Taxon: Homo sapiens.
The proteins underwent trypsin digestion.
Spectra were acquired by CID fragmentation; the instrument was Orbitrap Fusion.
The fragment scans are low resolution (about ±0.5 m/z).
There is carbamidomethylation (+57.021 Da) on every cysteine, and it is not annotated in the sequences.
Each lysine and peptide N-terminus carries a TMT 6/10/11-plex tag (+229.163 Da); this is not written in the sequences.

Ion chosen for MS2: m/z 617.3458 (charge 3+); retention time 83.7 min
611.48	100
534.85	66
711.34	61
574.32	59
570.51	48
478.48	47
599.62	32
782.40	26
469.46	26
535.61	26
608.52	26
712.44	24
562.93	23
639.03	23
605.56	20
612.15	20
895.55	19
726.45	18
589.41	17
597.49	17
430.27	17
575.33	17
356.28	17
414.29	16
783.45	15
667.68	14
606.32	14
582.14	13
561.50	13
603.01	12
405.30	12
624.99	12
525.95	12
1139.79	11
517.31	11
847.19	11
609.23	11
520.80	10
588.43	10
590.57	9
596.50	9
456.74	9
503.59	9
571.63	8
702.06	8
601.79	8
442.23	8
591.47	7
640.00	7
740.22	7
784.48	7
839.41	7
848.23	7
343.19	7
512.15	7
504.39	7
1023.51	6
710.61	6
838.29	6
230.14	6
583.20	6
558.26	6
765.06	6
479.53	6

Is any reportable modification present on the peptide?
No, none.

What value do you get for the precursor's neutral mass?
Evaluating 3 × (m/z − 1.00728) gives 1849.016 Da.

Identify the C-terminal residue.
Arginine, written R.

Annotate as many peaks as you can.
y4 = 430.27; y5 = 517.31; y6 = 574.32; y7 = 711.34; y7++ = 356.28; y8 = 782.40; y9 = 895.55; y10 = 1023.51; y10++ = 512.15; y11++ = 562.93; b1 = 343.19; b2 = 442.23; b3 = 589.41; b4 = 726.45; b6++ = 478.48; b7++ = 534.85; b8 = 1139.79; b8++ = 570.51; b9++ = 639.03; b10++ = 667.68; b7-H2O++ = 525.95; b11-H2O++ = 702.06; b5++ or a2 = 414.29; b8-H2O++ or a3 = 561.50; precursor-H2O+++ = 611.48; y6 iso1 = 575.33; b3 iso1 = 590.57; y7 iso1 = 712.44; y8 iso1 = 783.45

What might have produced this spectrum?
LVFHTQLAHGSPTGR
Probability correct: 99%

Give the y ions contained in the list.
y4, y5, y6, y7, y8, y9, y10 and y11.

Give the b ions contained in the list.
b1, b2, b3, b4, b6, b7, b8, b9 and b10.